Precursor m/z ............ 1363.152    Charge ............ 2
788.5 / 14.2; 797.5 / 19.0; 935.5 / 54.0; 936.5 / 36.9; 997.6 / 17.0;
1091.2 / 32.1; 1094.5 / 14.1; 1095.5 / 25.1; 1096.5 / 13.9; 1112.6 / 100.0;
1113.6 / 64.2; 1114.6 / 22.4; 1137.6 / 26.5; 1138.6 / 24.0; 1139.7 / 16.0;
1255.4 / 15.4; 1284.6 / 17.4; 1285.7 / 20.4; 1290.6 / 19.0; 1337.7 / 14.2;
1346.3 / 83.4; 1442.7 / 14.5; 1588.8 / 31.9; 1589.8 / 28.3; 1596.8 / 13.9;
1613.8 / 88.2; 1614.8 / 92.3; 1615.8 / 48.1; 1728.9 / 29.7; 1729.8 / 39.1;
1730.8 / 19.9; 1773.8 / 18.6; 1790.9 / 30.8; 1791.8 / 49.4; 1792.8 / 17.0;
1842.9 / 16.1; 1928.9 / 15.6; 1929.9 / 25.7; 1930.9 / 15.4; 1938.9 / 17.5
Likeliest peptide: IGIFDNHSLDGSNAFSDFGTNALNAK [fairly confident]
Elemental formula: C119H177N33O41
Intensity explained: 66%
Backbone bonds with an ion: 7 of 25
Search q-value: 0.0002
Protein's organism: Acidithiobacillus caldus
Precursor neutral mass: 2724.289 Da
Order not fixed by the main ion series: I1-H7, S8-L9, G11-A14, S16-D17, G19-K26
Ions assigned: 788.5 (y8); 797.5 (b7); 935.5 (y9); 936.5 (y9 iso1); 997.6 (b9); 1094.5 (b10-H2O); 1095.5 (b10-NH3); 1096.5 (b10-NH3 iso1); 1112.6 (b10); 1113.6 (b10 iso1); 1137.6 (y11); 1138.6 (y11 iso1); 1284.6 (y12); 1337.7 (y13-H2O); 1588.8 (b15); 1589.8 (b15 iso1); 1596.8 (y16-NH3); 1613.8 (y16); 1614.8 (y16 iso1); 1728.9 (y17); 1729.8 (y17 iso1); 1773.8 (b17-NH3); 1790.9 (b17); 1928.9 (y19)

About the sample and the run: The sample derives from Acidithiobacillus caldus. Experimental condition: strain: DSM 8584; genome: GCF_000175575.2; setting: axenic continuous culture, 38 °C; medium: Mackintosh basal salt medium with 5 mM potassium tetrathionate, pH 2.0. The protein sample was treated with trypsin for digestion. Data were collected with CID fragmentation on LTQ Orbitrap Elite. Fragment m/z values are accurate only to about 0.5.